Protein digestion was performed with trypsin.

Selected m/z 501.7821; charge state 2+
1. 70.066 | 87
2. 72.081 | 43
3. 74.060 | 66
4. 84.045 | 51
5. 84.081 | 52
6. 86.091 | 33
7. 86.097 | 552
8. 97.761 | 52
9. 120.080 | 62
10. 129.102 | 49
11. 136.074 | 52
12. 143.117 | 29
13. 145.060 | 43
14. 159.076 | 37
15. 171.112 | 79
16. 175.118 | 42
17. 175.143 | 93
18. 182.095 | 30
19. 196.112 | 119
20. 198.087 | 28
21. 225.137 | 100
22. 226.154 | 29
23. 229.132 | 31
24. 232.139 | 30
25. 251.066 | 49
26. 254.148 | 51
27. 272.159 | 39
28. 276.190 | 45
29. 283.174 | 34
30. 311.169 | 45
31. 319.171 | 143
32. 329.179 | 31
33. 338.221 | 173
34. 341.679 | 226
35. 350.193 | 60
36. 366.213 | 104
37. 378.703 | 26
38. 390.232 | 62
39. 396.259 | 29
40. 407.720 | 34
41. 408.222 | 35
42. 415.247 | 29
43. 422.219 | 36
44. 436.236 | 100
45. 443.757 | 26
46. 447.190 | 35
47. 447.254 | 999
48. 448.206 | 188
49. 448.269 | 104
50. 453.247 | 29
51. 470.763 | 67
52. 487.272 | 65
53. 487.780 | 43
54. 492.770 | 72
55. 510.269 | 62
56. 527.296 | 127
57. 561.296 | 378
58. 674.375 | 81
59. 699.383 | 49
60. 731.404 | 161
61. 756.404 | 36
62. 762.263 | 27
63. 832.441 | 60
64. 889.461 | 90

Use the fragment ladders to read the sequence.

The precursor at m/z 501.7821, charge 2+, has a neutral mass of 1001.550 Da.

y series, C-terminal end first, starting from the mass of water plus a proton (19.018):
y1 175.118: +156.100 = R
y2 232.139: +57.021 = G
y3 319.171: +87.032 = S
y4 448.206: +129.035 = E
y5 561.296: +113.090 = L/I
y6 674.375: +113.079 = L/I
y7 731.404: +57.029 = G
y8 832.441: +101.037 = T
y9 889.461: +57.020 = G
The last y ion falls 113.10 short of MH+, which corresponds to L/I

The b ladder begins at 1.007 (a proton) and is read from the N-terminus:
b2 171.112: +170.105 = possibly A + V, or G + L/I (order not shown)
b3 272.159: +101.047 = T
b4 329.179: +57.020 = G

The peptide LGTGLLESGR is the match, with a theoretical mass of 1001.551 Da. The mass differences alone cannot distinguish L from I.

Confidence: secure, 99%
Peak labels: 175.118 (y1); 232.139 (y2); 319.171 (y3); 448.206 (y4); 561.296 (y5); 674.375 (y6); 731.404 (y7); 832.441 (y8); 889.461 (y9); 171.112 (b2); 272.159 (b3); 329.179 (b4); 407.720 (y8-H2O(2+)); 436.236 (y9-H2O(2+)); 254.148 (b3-H2O); 311.169 (b4-H2O); 143.117 (a2); 492.770 (precursor-H2O(2+)); 74.060 (Imm-T); 84.045 (Imm-E-H2O); 86.097 (Imm-L/I); 408.222 (y8-H2O(2+) iso1)